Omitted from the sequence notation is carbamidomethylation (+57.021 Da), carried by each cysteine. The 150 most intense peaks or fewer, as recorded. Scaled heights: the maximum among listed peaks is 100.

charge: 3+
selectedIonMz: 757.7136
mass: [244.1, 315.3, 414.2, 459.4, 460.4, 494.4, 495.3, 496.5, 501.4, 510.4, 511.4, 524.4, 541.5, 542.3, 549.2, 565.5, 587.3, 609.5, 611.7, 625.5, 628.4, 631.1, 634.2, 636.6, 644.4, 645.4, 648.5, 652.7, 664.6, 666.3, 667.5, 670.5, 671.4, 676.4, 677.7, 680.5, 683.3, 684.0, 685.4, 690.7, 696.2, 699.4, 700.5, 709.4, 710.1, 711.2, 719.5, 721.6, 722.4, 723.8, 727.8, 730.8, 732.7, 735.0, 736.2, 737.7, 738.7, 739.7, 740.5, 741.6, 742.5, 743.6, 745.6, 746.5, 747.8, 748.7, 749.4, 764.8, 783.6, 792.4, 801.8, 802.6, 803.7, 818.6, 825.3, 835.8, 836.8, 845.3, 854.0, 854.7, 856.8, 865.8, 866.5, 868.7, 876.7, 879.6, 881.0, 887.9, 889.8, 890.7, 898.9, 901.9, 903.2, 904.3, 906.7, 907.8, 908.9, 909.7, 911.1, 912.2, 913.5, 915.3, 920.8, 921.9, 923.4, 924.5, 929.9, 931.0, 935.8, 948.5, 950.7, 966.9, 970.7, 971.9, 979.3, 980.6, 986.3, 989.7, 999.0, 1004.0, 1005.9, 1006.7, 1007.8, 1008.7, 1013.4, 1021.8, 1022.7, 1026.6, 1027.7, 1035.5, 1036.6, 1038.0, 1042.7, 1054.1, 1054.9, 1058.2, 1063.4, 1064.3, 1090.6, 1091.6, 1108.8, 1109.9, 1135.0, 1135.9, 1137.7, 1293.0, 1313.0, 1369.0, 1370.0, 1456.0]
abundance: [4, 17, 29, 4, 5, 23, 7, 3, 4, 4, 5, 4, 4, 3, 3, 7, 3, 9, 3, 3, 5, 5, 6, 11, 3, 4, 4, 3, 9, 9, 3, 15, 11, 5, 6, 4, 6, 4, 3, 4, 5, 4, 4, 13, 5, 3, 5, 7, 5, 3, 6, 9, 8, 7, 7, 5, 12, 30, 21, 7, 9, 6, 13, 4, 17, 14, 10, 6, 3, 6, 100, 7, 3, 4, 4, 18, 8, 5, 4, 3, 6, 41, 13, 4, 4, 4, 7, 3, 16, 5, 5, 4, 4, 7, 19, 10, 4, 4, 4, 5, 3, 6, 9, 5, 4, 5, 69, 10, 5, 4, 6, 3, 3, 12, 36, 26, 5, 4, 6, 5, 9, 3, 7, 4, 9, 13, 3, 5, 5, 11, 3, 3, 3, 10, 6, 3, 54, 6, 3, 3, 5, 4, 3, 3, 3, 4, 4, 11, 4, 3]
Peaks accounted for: 494.4: y4, 565.5: y5, 636.6: y6, 906.7: y9, 709.4: y14^2+, 801.8: y16^2+, 865.8: y17^2+, 929.9: y18^2+, 979.3: y19^2+, 244.1: b3, 315.3: b4, 414.2: b5, 670.5: b7, 1137.7: b12, 889.8: b19^2+, 1063.4: b22^2+, 524.4: b6-H2O, 745.6: b16-H2O^2+, 1054.1: b22-H2O^2+, 495.3: y4 13C, 907.8: y9 13C
Assignment: [Acetyl]-SGGAVQQSPPGEEVAAQAASLFK, probability 0.99
PTMs: acetylation on the N-terminus
Molecular formula: C98H155N27O35
Mass error: +0.5 ppm
Share of listed intensity explained: 39%
Cleavages seen: 12 of 22
Protein: HIT domain-containing protein (SELMODRAFT_121527, D8SNZ8)
Taxon: Selaginella moellendorffii
Measured neutral mass: 2270.119 Da

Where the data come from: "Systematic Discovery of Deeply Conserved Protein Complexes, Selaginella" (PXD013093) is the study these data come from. The material is from Selaginella moellendorffii. Sample details: run type: fraction series; material: green tissue; extract: native protein extract, size exclusion chromatography; fraction: SEC fraction 30. The proteins had been digested by trypsin. Data acquired on Orbitrap Fusion Lumos. The fragment scans are low resolution (about ±0.5 m/z).